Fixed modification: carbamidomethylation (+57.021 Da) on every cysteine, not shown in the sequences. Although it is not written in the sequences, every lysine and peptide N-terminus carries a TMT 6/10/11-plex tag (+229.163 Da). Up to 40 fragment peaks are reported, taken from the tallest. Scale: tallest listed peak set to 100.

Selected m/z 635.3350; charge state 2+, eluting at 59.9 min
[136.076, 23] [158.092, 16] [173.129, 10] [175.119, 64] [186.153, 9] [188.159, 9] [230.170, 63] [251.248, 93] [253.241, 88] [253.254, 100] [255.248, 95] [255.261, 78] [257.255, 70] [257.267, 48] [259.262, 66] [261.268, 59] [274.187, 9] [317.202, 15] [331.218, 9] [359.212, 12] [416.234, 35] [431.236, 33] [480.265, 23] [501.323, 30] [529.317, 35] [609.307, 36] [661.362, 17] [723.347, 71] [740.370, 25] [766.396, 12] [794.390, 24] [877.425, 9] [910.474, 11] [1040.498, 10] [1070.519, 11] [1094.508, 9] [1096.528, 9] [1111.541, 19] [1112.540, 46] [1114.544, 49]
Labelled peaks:
| m/z | ion |
|---|---|
| 175.119 | y1+ |
| 274.187 | y2+ |
| 661.362 | y6+ |
| 317.202 | b1+ |
| 480.265 | b2+ |
| 609.307 | b3+ |
| 723.347 | b4+ |
| 794.390 | b5+ |
| 158.092 | y1-NH3+ |
| 877.425 | b6-H2O+ |
| 766.396 | a5+ |
| 136.076 | imm Y |
| 230.170 | tag ion |
Matches:
1. SYENATTVR	0.99
Formula: C51[13C]4H89N14[15N]O19
Error: -0.7 ppm
Intensity explained: 26%
Cleavages seen: 7 of 8
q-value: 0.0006
Order taken from the database: none

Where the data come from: Source organism: Mytilus galloprovincialis. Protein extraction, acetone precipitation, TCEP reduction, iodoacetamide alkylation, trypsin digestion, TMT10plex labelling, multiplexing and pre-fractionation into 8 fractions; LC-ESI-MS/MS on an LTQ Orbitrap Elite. Sample details: material: oocytes; multiplexed conditions: seawater control, DMSO 1.5 M, ethylene glycol 1.5 M, each cryoprotectant with flash freezing or monitored slow freezing; fraction: 2. Digestion was done with trypsin. Data acquired on LTQ Orbitrap Elite.